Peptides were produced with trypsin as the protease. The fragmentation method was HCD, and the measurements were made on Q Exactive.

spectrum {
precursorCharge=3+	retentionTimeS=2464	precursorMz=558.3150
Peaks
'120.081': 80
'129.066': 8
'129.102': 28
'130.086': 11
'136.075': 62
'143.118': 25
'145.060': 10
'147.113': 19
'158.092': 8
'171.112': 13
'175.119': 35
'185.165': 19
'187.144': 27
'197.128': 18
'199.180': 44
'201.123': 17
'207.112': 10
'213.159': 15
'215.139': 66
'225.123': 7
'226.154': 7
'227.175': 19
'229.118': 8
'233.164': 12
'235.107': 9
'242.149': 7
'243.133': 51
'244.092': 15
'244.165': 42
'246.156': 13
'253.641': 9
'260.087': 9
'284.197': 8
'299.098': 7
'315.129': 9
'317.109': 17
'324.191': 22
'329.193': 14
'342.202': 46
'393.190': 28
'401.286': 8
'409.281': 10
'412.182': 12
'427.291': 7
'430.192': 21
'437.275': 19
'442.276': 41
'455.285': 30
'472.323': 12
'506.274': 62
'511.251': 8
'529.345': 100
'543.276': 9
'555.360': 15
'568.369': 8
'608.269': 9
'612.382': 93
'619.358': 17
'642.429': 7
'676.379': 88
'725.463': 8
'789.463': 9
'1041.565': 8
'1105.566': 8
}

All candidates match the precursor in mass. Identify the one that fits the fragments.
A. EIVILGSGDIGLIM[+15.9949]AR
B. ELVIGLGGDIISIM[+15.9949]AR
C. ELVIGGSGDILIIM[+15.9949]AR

Choice A, EIVILGSGDIGLIM[+15.9949]AR. Matched b and y ions stand at 13 for A, 8 for B and 9 for C.

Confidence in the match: confident
Ion assignments:
158.092: y1-NH3
175.119: y1
215.139: a2
225.123: b2-H2O
243.133: b2
246.156: y2
253.641: y4++
260.087: int(SGD)
284.197: int(ILG)
317.109: int(GSGD)
324.191: b3-H2O
329.193: y3-CH4SO
342.202: b3
393.190: y3
427.291: a4
437.275: b4-H2O
442.276: y4-CH4SO
455.285: b4
506.274: y4
555.360: y5-CH4SO
568.369: b5
612.382: y6-CH4SO
619.358: y5
676.379: y6
725.463: y7-CH4SO
789.463: y7
1041.565: y11-CH4SO
1105.566: y11